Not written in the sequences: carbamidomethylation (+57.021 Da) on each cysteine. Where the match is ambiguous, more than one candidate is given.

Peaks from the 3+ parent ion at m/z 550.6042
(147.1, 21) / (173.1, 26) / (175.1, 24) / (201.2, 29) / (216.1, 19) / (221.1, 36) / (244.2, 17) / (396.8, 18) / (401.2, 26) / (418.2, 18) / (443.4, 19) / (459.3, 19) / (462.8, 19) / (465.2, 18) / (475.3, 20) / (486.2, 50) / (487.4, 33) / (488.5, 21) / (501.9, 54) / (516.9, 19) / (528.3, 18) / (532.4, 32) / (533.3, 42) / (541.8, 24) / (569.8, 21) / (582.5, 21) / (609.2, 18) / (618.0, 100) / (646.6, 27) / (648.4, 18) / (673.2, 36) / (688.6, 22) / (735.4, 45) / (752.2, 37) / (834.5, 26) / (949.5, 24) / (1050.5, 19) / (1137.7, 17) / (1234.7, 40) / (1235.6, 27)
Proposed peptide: LSSQPSTDVSTDKER
Probability: 0.99
Mods: none; Formula: C66H112N20O29; Calculated monoisotopic mass: 1648.7904 Da; Precursor mass error: +0.2 ppm; Intensity explained: 45%; Cleavages seen: 9 of 14; Protein match: Biorientation of chromosomes in cell division protein 1-like 1 (Bod1l, E9Q6J5); Position in protein: 235-249; Organism: Mus musculus; Residues the ladder does not order: L1-S2, S3-Q4, T11-E14
Fragment matches: 175.1 is y1 +R, 648.4 is y5, 735.4 is y6 +S, 834.5 is y7 +V, 418.2 is y7^2+, 949.5 is y8 +D, 475.3 is y8^2+, 1050.5 is y9 +T, 1137.7 is y10 +S, 1234.7 is y11 +P, 618.0 is y11^2+, 201.2 is b2 +LS, 501.9 is b10^2+, 516.9 is y9-18^2+, 173.1 is a2, 1235.6 is y11 isotope

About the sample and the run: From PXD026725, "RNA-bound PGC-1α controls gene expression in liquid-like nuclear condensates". Taxon: Mus musculus. The protease used was trypsin. Fragment m/z values are accurate only to about 0.5.